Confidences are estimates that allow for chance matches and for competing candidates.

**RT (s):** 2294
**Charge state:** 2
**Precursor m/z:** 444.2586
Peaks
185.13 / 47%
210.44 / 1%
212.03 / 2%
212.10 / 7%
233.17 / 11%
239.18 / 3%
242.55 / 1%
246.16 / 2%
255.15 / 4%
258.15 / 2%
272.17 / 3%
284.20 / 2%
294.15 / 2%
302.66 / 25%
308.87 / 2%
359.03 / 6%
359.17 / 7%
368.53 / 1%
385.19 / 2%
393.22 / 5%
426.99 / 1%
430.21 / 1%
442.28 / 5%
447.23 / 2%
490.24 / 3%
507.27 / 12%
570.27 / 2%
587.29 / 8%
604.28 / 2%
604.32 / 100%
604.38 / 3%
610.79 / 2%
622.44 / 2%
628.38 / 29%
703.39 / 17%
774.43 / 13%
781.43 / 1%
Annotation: 185.13 [b2], 212.10 [int. PN], 246.16 [y2], 284.20 [b3], 294.15 [y5-NH3^2], 302.66 [y5^2], 359.17 [int. PNF], 393.22 [y3], 430.21 [int. PNFA], 490.24 [y4-NH3], 507.27 [y4], 587.29 [y5-NH3], 604.32 [y5], 703.39 [y6], 774.43 [y7]
Match: LAVPNFAR - 0.99
Modifications: none
Precursor mass error: +0.2 ppm
Explained intensity: 74%
Neutral mass: 886.503 Da
Stretches of unproven order: A7-R8

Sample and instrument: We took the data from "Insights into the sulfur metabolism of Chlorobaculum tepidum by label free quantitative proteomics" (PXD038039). This one is from Chlorobaculum tepidum TLS. Label-free proteomics of the green sulfur bacterium Chlorobaculum tepidum at different metabolic states: sulfur production (10 h), start (20 h) and end (40 h) of sulfur consumption after incubation. Whole cell lysates and purified extracellular sulfur globules were analysed. The sample: material: extracellular sulfur globules; time: 20 hours post incubation. For digestion, trypsin was used. Fragmentation technique: HCD.